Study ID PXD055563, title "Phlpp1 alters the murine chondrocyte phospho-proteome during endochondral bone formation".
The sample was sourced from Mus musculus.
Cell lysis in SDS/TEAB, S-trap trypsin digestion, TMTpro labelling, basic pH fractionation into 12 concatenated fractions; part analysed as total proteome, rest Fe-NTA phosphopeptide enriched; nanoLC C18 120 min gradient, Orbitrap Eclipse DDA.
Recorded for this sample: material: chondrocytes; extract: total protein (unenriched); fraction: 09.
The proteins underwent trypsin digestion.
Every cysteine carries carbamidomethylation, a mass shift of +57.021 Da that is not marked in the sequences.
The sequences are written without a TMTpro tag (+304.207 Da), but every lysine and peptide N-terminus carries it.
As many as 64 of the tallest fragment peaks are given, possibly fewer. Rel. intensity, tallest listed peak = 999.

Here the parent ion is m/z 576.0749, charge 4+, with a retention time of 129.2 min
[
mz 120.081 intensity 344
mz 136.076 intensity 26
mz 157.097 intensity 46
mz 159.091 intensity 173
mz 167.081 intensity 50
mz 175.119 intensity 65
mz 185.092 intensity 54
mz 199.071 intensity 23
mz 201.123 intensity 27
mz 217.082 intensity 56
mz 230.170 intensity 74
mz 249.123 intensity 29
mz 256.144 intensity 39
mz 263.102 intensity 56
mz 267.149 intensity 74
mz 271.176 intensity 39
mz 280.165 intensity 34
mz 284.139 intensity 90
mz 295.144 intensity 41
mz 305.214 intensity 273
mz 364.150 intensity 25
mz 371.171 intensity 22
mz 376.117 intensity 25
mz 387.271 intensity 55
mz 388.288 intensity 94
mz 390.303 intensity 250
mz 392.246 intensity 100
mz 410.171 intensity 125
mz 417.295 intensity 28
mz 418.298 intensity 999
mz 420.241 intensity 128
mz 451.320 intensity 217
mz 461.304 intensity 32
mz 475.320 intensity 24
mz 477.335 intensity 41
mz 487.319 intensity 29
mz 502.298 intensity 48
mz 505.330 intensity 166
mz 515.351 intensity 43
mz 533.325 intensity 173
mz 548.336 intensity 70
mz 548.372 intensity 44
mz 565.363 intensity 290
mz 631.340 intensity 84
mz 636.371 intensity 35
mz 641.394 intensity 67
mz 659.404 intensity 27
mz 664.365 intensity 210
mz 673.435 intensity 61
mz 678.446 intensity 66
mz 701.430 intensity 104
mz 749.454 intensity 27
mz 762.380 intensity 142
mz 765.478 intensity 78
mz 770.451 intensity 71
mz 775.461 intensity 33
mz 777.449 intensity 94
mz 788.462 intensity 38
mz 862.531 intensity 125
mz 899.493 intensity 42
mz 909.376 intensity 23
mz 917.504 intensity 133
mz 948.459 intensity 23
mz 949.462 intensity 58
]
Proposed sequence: IPWSEFFDLPSLNK [0.99]
Calculated mass: 2300.2702 Da
Error: +0.1 ppm
Backbone bonds with an ion: 10 of 13
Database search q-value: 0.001
Protein match: GDP-fucose protein O-fucosyltransferase 2 (Pofut2, Q8VHI3)
Species: Mus musculus
Fragment annotation: 451.320 y1; 565.363 y2; 678.446 y3; 765.478 y4; 862.531 y5; 418.298 b1; 515.351 b2; 701.430 b3; 788.462 b4; 917.504 b5; 548.336 y2-NH3; 770.451 b4-H2O; 899.493 b5-H2O; 390.303 a1; 673.435 a3; 157.097 internal PS-CO; 167.081 internal PS-H2O; 185.092 internal PS; 199.071 internal SE-H2O; 201.123 internal SL; 217.082 internal SE; 256.144 internal PW-CO; 263.102 internal FD; 267.149 internal FF-CO; 284.139 internal PW; 295.144 internal FF; 364.150 internal SEF; 371.171 internal PWS; 410.171 internal FFD; 120.081 immonium F; 159.091 immonium W; 305.214 whole tag